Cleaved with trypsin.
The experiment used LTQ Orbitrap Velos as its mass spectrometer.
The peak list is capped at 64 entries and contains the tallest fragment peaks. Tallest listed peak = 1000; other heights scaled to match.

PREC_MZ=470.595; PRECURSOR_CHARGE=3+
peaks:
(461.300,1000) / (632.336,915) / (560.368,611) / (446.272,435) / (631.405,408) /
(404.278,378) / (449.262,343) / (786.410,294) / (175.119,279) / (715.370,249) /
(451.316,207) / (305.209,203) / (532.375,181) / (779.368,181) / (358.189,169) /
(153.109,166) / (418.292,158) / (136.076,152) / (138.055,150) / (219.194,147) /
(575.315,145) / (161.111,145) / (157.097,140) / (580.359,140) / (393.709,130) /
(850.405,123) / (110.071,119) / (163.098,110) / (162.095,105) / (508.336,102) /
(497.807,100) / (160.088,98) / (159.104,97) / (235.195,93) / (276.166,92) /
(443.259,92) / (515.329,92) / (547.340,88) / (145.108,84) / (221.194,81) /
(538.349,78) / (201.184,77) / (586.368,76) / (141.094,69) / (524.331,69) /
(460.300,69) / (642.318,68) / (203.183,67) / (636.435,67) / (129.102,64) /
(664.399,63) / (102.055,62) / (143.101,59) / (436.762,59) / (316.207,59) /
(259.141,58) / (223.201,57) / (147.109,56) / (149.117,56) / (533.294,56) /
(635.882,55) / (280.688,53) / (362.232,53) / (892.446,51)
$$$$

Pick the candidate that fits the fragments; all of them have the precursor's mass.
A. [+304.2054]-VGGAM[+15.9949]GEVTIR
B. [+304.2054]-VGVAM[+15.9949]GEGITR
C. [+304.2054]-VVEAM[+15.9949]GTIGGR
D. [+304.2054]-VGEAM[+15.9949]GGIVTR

[+304.2054]-VGVAM[+15.9949]GEGITR, choice B. The b and y ions that match come to 4 for A, 11 for B, 2 for C and 4 for D.

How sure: 0.99
Peak identities:
175.119,y1
276.166,y2
446.272,y4
575.315,y5
632.336,y6
779.368,y7
850.405,y8
404.278,b1
461.300,b2
560.368,b3
631.405,b4
259.141,y2-NH3
715.370,y7-CH4SO
786.410,y8-CH4SO
532.375,a3
449.262,parent-CH4SO 3+
129.102,internal GV-CO
157.097,internal GV
102.055,E immonium
305.209,intact tag